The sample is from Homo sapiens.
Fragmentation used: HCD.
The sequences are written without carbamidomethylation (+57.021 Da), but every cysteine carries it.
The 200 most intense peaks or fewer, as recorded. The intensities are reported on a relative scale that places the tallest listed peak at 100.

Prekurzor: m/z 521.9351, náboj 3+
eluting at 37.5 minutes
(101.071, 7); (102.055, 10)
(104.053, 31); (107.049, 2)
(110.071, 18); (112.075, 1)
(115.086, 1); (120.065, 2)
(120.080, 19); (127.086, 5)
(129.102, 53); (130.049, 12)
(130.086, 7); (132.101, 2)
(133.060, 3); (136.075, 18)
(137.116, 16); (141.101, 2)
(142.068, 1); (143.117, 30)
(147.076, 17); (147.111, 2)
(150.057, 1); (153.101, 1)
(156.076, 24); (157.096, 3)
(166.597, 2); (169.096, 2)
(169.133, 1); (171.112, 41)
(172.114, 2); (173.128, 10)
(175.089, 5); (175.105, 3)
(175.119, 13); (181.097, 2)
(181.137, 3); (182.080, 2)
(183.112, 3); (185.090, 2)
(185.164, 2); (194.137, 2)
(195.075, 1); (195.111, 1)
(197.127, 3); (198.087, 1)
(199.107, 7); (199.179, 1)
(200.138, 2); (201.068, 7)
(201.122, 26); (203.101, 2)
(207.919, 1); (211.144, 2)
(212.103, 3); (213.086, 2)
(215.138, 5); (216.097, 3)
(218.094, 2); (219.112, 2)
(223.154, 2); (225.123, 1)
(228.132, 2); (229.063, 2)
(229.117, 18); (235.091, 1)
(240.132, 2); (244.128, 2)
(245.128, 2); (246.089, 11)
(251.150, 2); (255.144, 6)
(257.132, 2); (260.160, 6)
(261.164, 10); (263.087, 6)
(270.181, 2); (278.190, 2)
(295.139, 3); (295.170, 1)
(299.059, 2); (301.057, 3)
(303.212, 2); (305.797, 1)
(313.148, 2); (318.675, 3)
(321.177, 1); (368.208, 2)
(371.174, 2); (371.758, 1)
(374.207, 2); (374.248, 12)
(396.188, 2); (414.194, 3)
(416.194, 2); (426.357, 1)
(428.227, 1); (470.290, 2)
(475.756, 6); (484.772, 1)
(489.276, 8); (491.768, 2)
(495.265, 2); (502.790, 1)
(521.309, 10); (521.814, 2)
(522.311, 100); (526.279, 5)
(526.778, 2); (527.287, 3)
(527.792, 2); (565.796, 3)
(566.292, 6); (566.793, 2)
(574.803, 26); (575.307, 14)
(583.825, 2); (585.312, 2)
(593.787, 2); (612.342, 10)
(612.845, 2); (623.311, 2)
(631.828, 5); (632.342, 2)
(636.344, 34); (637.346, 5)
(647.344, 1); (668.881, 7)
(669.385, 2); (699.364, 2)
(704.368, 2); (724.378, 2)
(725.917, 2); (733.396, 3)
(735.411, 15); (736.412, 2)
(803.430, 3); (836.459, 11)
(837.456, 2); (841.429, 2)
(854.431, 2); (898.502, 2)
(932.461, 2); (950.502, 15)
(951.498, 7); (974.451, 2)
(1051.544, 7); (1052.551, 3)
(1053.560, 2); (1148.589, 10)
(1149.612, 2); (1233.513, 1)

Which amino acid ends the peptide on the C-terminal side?
The residue is arginine (R).

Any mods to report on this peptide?
None.

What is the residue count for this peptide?
14 amino acid residues.

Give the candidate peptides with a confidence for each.
- VAMNPTNTVFDAKR, 0.99

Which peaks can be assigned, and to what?
171.112 = b2 | 636.344 = y5 | 104.053 = imm(M) | 143.117 = a2 | 201.122 = int TV | 574.803 = y10^2 | 120.080 = imm(F) | 950.502 = y8 | 735.411 = y6 | 575.307 = y10^2 13C | 175.119 = y1 | 374.248 = y3 | 246.089 = int MN | 836.459 = y7 | 1148.589 = y10 | 173.128 = int TV-CO | 489.276 = y4 | 199.107 = int PT | 1051.544 = y9 | 951.498 = y8 13C | 475.756 = y8^2 | 566.292 = y10-NH3^2 | 637.346 = y5 13C | 526.279 = y9^2 | 631.828 = y11^2 | 565.796 = y10-H2O^2 | 295.139 = int NPT-H2O | 216.097 = int TN | 318.675 = y5^2 | 183.112 = int TV-H2O | 212.103 = int NP | 1052.551 = y9 13C | 414.194 = int PTNT | 313.148 = int NPT | 200.138 = int AK | 416.194 = b4 | 837.456 = y7 13C | 1053.560 = y9 13C2 | 736.412 = y6 13C | 526.778 = y9^2 13C | 368.208 = y6^2 | 172.114 = b2 13C | 218.094 = int MN-CO | 623.311 = y11-NH3^2 | 181.097 = int PT-H2O | 303.212 = y2 | 566.793 = y10-NH3^2 13C | 153.101 = b2-H2O | 198.087 = int TN-H2O

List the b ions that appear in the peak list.
b2 and b4.

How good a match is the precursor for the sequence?
The calculated value is m/z 521.9364, and the resulting error is -2.6 ppm.